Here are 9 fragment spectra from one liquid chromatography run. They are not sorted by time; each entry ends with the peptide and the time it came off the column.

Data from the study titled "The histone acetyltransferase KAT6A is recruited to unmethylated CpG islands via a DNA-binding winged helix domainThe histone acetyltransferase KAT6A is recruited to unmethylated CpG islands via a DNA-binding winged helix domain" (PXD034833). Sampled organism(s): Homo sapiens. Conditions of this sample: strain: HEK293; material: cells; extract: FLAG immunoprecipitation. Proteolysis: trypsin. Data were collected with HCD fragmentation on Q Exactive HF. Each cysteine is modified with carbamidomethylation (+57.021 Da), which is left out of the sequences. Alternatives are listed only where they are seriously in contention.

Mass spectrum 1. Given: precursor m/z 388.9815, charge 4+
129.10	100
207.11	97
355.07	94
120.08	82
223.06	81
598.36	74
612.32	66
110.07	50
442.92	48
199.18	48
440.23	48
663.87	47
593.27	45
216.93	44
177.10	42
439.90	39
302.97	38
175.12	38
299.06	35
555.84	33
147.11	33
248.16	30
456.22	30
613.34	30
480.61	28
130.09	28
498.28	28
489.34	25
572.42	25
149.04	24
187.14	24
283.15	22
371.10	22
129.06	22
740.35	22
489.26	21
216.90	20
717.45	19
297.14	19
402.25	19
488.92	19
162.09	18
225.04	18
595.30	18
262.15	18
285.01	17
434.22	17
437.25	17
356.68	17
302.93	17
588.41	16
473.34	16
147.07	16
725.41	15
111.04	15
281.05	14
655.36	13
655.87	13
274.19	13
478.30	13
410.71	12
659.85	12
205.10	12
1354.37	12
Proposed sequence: ILTDHQKEVLKTK (prob. 99%)
Fragment matches:
129.10	100 = y1-H2O
207.11	97 = none
355.07	94 = none
120.08	82 = none
223.06	81 = none
598.36	74 = none
612.32	66 = none
110.07	50 = imm H
442.92	48 = y11+++
199.18	48 = a2
440.23	48 = none
663.87	47 = y11++
593.27	45 = none
216.93	44 = none
177.10	42 = none
439.90	39 = none
302.97	38 = none
175.12	38 = none
299.06	35 = none
555.84	33 = y9++
147.11	33 = y1
248.16	30 = y2
456.22	30 = none
613.34	30 = none
480.61	28 = y12+++
130.09	28 = y1-NH3
498.28	28 = none
489.34	25 = y4
572.42	25 = none
149.04	24 = none
187.14	24 = none
283.15	22 = none
371.10	22 = none
129.06	22 = none
740.35	22 = none
489.26	21 = none
216.90	20 = none
717.45	19 = y6
297.14	19 = none
402.25	19 = none
488.92	19 = none
162.09	18 = none
225.04	18 = none
595.30	18 = none
262.15	18 = none
285.01	17 = none
434.22	17 = none
437.25	17 = none
356.68	17 = none
302.93	17 = none
588.41	16 = y5
473.34	16 = none
147.07	16 = none
725.41	15 = none
111.04	15 = none
281.05	14 = none
655.36	13 = y11-NH3++
655.87	13 = none
274.19	13 = none
478.30	13 = y8-H2O++
410.71	12 = none
659.85	12 = none
205.10	12 = none
1354.37	12 = none
Elution time: 33.9 minutes

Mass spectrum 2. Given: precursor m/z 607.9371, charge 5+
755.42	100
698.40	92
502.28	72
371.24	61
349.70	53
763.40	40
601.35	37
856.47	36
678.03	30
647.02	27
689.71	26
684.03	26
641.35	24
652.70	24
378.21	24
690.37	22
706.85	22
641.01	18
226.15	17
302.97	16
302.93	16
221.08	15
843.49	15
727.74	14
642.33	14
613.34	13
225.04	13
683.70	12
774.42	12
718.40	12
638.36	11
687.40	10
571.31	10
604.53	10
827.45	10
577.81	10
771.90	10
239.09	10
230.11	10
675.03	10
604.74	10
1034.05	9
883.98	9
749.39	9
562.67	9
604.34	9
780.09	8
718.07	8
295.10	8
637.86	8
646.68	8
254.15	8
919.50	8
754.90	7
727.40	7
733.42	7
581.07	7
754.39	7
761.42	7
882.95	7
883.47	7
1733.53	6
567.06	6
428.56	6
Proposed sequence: KPSAPKKGDSSAEELKLATQLTGPVMPVR (prob. 99%)
Fragment matches:
755.42	100 = y7
698.40	92 = y6
502.28	72 = y4
371.24	61 = y3
349.70	53 = y6++
763.40	40 = b15++
601.35	37 = y5
856.47	36 = y8
678.03	30 = none
647.02	27 = b19+++
689.71	26 = b20+++
684.03	26 = none
641.35	24 = none
652.70	24 = none
378.21	24 = y7++
690.37	22 = none
706.85	22 = b14++
641.01	18 = none
226.15	17 = b2
302.97	16 = none
302.93	16 = none
221.08	15 = none
843.49	15 = none
727.74	14 = b21+++ isotope
642.33	14 = b13++
613.34	13 = b18+++
225.04	13 = none
683.70	12 = none
774.42	12 = none
718.40	12 = none
638.36	11 = none
687.40	10 = none
571.31	10 = none
604.53	10 = p-NH3^5
827.45	10 = b16++
577.81	10 = b12++
771.90	10 = none
239.09	10 = none
230.11	10 = internal TQ
675.03	10 = none
604.74	10 = p-NH3^5 isotope
1034.05	9 = b20++
883.98	9 = b17++
749.39	9 = none
562.67	9 = none
604.34	9 = p-H2O^5
780.09	8 = b23+++
718.07	8 = none
295.10	8 = none
637.86	8 = none
646.68	8 = none
254.15	8 = internal GPV
919.50	8 = b18++
754.90	7 = none
727.40	7 = b21+++
733.42	7 = none
581.07	7 = none
754.39	7 = b15-H2O++
761.42	7 = none
882.95	7 = none
883.47	7 = none
1733.53	6 = none
567.06	6 = none
428.56	6 = b13+++
Elution time: 58.2 minutes

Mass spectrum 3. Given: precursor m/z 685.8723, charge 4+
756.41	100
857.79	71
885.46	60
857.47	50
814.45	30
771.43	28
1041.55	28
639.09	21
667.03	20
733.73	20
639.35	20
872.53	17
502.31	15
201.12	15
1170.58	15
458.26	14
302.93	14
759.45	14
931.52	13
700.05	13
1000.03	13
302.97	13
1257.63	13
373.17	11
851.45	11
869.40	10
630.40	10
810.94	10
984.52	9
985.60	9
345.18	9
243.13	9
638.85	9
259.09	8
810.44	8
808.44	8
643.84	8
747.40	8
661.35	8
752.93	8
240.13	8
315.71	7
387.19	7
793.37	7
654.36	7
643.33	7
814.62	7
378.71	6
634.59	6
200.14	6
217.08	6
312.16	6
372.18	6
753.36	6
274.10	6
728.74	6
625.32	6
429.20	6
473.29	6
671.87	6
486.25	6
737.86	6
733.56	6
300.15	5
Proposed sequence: GLEEITVHNKDEVYQILEKGAAKR (prob. 99%)
Fragment matches:
756.41	100 = none
857.79	71 = none
885.46	60 = none
857.47	50 = y22+++
814.45	30 = y21+++
771.43	28 = y20+++
1041.55	28 = none
639.09	21 = none
667.03	20 = y17+++
733.73	20 = y19+++
639.35	20 = none
872.53	17 = y8
502.31	15 = y5
201.12	15 = none
1170.58	15 = none
458.26	14 = none
302.93	14 = none
759.45	14 = y7
931.52	13 = y16++
700.05	13 = y18+++
1000.03	13 = y17++
302.97	13 = none
1257.63	13 = none
373.17	11 = internal KDE
851.45	11 = none
869.40	10 = none
630.40	10 = y6
810.94	10 = y14++ isotope
984.52	9 = none
985.60	9 = y9
345.18	9 = none
243.13	9 = none
638.85	9 = none
259.09	8 = none
810.44	8 = y14++
808.44	8 = none
643.84	8 = none
747.40	8 = none
661.35	8 = b17+++
752.93	8 = y13++
240.13	8 = none
315.71	7 = y6++
387.19	7 = none
793.37	7 = none
654.36	7 = none
643.33	7 = b6
814.62	7 = none
378.71	6 = none
634.59	6 = none
200.14	6 = none
217.08	6 = none
312.16	6 = none
372.18	6 = internal LEE
753.36	6 = none
274.10	6 = none
728.74	6 = none
625.32	6 = b6-H2O
429.20	6 = b4
473.29	6 = none
671.87	6 = none
486.25	6 = none
737.86	6 = none
733.56	6 = none
300.15	5 = b3
Elution time: 61.3 minutes

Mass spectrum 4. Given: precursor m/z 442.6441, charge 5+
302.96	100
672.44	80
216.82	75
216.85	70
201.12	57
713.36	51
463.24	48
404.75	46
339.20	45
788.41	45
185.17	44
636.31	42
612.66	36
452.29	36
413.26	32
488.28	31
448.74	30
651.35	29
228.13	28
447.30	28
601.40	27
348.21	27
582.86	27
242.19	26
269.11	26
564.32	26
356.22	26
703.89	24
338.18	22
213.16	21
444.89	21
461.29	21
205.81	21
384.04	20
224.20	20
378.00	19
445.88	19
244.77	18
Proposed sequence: KLNIKDLLSQMHHYNAGVK (prob. 99%)
Fragment matches:
302.96	100 = none
672.44	80 = none
216.82	75 = none
216.85	70 = none
201.12	57 = none
713.36	51 = none
463.24	48 = y8++
404.75	46 = b7-NH3++
339.20	45 = b3-NH3
788.41	45 = y7
185.17	44 = none
636.31	42 = y11++
612.66	36 = b15+++
452.29	36 = b4-NH3
413.26	32 = b7++
488.28	31 = y5
448.74	30 = none
651.35	29 = y6
228.13	28 = internal AGV
447.30	28 = none
601.40	27 = none
348.21	27 = b6-NH3++
582.86	27 = none
242.19	26 = b2
269.11	26 = none
564.32	26 = none
356.22	26 = b3
703.89	24 = none
338.18	22 = none
213.16	21 = none
444.89	21 = none
461.29	21 = b8-NH3++
205.81	21 = none
384.04	20 = none
224.20	20 = none
378.00	19 = none
445.88	19 = none
244.77	18 = none
Elution time: 60.0 minutes

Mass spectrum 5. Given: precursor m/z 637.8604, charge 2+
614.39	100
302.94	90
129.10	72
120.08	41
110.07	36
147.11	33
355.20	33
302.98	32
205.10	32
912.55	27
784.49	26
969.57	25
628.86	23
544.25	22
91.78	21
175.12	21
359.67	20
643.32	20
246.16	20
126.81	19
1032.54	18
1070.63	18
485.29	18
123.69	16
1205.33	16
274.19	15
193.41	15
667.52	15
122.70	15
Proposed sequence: FGTGGAAVPEKIK (prob. 99%)
Fragment matches:
614.39	100 = y5
302.94	90 = none
129.10	72 = y1-H2O
120.08	41 = imm F
110.07	36 = none
147.11	33 = y1
355.20	33 = internal PEK
302.98	32 = none
205.10	32 = b2
912.55	27 = y9
784.49	26 = y7
969.57	25 = y10
628.86	23 = p-H2O++
544.25	22 = b7-H2O
91.78	21 = none
175.12	21 = none
359.67	20 = none
643.32	20 = b8-H2O
246.16	20 = none
126.81	19 = none
1032.54	18 = none
1070.63	18 = y11
485.29	18 = y10++
123.69	16 = none
1205.33	16 = none
274.19	15 = none
193.41	15 = none
667.52	15 = none
122.70	15 = none
Elution time: 42.4 minutes

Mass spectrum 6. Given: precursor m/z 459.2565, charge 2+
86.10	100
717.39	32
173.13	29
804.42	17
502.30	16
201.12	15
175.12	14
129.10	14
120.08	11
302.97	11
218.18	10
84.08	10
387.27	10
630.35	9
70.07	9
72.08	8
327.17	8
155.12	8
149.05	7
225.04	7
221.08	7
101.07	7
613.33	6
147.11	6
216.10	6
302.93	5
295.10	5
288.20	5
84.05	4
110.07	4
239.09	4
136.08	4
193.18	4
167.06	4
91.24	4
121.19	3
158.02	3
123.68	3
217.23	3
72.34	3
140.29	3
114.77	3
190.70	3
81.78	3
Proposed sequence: LSSQDVLR (prob. 99%)
Fragment matches:
86.10	100 = imm L/I
717.39	32 = y6
173.13	29 = a2
804.42	17 = y7
502.30	16 = y4
201.12	15 = b2
175.12	14 = y1
129.10	14 = none
120.08	11 = none
302.97	11 = none
218.18	10 = none
84.08	10 = none
387.27	10 = y3
630.35	9 = y5
70.07	9 = none
72.08	8 = imm V
327.17	8 = none
155.12	8 = none
149.05	7 = none
225.04	7 = none
221.08	7 = none
101.07	7 = imm Q
613.33	6 = y5-NH3
147.11	6 = none
216.10	6 = internal SQ
302.93	5 = none
295.10	5 = none
288.20	5 = y2
84.05	4 = imm Q-NH3
110.07	4 = none
239.09	4 = none
136.08	4 = none
193.18	4 = none
167.06	4 = none
91.24	4 = none
121.19	3 = none
158.02	3 = none
123.68	3 = none
217.23	3 = none
72.34	3 = none
140.29	3 = none
114.77	3 = none
190.70	3 = none
81.78	3 = none
Elution time: 43.2 minutes

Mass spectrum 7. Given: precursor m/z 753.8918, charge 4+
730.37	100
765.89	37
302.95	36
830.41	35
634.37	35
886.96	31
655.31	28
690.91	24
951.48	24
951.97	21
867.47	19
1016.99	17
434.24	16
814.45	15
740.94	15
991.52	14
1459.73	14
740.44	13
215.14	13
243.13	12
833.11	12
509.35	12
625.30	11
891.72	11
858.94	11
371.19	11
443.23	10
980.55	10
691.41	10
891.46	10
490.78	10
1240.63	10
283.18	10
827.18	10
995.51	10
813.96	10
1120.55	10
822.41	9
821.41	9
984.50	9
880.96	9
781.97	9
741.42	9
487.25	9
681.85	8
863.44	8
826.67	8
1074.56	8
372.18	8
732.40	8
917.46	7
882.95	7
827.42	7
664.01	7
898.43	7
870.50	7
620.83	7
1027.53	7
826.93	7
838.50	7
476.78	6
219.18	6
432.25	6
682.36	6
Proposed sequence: PGKLLWGDIMELEAPLEESESQKKER (prob. 99%)
Fragment matches:
730.37	100 = y12++
765.89	37 = y13++
302.95	36 = none
830.41	35 = y14++
634.37	35 = none
886.96	31 = y15++
655.31	28 = none
690.91	24 = none
951.48	24 = y16++
951.97	21 = none
867.47	19 = b8
1016.99	17 = y17++
434.24	16 = b8++
814.45	15 = none
740.94	15 = none
991.52	14 = y8
1459.73	14 = y12
740.44	13 = none
215.14	13 = internal EL-CO
243.13	12 = internal EL
833.11	12 = none
509.35	12 = b5
625.30	11 = y10++
891.72	11 = none
858.94	11 = none
371.19	11 = none
443.23	10 = none
980.55	10 = b9
691.41	10 = none
891.46	10 = none
490.78	10 = b9++
1240.63	10 = b11
283.18	10 = b3
827.18	10 = none
995.51	10 = none
813.96	10 = none
1120.55	10 = y9
822.41	9 = none
821.41	9 = y14-H2O++
984.50	9 = none
880.96	9 = none
781.97	9 = none
741.42	9 = none
487.25	9 = y12+++
681.85	8 = y11++
863.44	8 = none
826.67	8 = none
1074.56	8 = none
372.18	8 = none
732.40	8 = none
917.46	7 = none
882.95	7 = none
827.42	7 = none
664.01	7 = none
898.43	7 = none
870.50	7 = none
620.83	7 = b11++
1027.53	7 = none
826.93	7 = none
838.50	7 = none
476.78	6 = none
219.18	6 = none
432.25	6 = y3
682.36	6 = none
Elution time: 70.1 minutes

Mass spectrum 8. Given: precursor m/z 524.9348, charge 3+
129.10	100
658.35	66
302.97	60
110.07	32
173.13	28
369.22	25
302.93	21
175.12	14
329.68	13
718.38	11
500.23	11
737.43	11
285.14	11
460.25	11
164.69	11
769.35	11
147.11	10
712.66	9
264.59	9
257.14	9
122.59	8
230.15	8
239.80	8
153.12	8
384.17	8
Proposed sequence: HFTNWTKPTSPTR (prob. 99%)
Fragment matches:
129.10	100 = none
658.35	66 = y6
302.97	60 = none
110.07	32 = imm H
173.13	28 = none
369.22	25 = none
302.93	21 = none
175.12	14 = y1
329.68	13 = y6++
718.38	11 = y12++
500.23	11 = b4
737.43	11 = none
285.14	11 = b2
460.25	11 = y4
164.69	11 = none
769.35	11 = b6-H2O
147.11	10 = none
712.66	9 = none
264.59	9 = none
257.14	9 = a2
122.59	8 = none
230.15	8 = none
239.80	8 = none
153.12	8 = none
384.17	8 = none
Elution time: 38.1 minutes

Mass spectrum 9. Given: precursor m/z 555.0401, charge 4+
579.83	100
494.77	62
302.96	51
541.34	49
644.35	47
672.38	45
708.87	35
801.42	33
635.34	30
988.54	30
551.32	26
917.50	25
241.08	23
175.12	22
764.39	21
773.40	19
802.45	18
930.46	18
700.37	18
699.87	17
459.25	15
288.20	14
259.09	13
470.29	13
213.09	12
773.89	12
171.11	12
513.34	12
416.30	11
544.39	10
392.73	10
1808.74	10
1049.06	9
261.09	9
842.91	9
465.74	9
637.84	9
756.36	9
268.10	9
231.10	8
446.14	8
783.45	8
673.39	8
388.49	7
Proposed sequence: KLEVAMEEEGLADEEKKLR (prob. 99%)
Fragment matches:
579.83	100 = y10++
494.77	62 = y8++
302.96	51 = none
541.34	49 = b5
644.35	47 = y11++
672.38	45 = b6
708.87	35 = y12++
801.42	33 = b7
635.34	30 = y11-H2O++
988.54	30 = y8
551.32	26 = y9++
917.50	25 = y7
241.08	23 = internal EE-H2O
175.12	22 = y1
764.39	21 = y13-H2O++
773.40	19 = y13++
802.45	18 = none
930.46	18 = b8
700.37	18 = y12-H2O++ isotope
699.87	17 = y12-H2O++
459.25	15 = y7++
288.20	14 = y2
259.09	13 = internal EE
470.29	13 = b4
213.09	12 = none
773.89	12 = none
171.11	12 = internal VA
513.34	12 = a5
416.30	11 = y3
544.39	10 = y4
392.73	10 = y6-H2O++
1808.74	10 = none
1049.06	9 = none
261.09	9 = internal ME
842.91	9 = none
465.74	9 = b8++
637.84	9 = none
756.36	9 = none
268.10	9 = none
231.10	8 = internal EE-CO
446.14	8 = none
783.45	8 = none
673.39	8 = none
388.49	7 = none
Elution time: 54.8 minutes